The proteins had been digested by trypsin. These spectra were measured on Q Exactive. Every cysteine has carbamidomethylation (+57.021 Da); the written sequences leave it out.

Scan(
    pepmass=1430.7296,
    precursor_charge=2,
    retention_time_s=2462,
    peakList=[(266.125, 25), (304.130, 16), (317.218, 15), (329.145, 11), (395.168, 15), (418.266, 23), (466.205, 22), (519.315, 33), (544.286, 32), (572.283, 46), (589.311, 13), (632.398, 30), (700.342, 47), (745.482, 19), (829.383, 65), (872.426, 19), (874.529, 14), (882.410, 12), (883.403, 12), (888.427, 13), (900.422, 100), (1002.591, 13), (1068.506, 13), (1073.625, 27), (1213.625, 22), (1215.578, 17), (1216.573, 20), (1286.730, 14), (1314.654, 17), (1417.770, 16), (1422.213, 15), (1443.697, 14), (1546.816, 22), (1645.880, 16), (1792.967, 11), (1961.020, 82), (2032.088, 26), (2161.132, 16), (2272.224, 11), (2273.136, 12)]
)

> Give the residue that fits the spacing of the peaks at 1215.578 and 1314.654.
Gap 99.076: valine (V), residue mass 99.068.

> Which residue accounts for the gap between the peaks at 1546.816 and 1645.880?
The interval measures 99.064 and matches valine (V), residue mass 99.068.

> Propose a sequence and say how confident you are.
YSAIHQEAPAFVEMNVAQEILTTGIK
Confidence in the match: 0.99

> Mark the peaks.
internal-HQ	266.125
b3-H2O	304.130
y3	317.218
internal-QEA	329.145
internal-HQE	395.168
y4	418.266
internal-HQEA	466.205
y5	519.315
a5	544.286
b5	572.283
y6	632.398
b6	700.342
y7	745.482
b7	829.383
a8	872.426
y8	874.529
b8-H2O	882.410
b8-NH3	883.403
b8	900.422
y9	1002.591
b10	1068.506
y10	1073.625
y22++	1213.625
b11	1215.578
b11 isotope	1216.573
y12	1286.730
b12	1314.654
y13	1417.770
parent-NH3++	1422.213
b13	1443.697
y14	1546.816
y15	1645.880
y16	1792.967
y18	1961.020
y19	2032.088
y20	2161.132

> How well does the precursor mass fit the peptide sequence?
m/z calculated: 1430.7311. Resulting error: -1.1 ppm.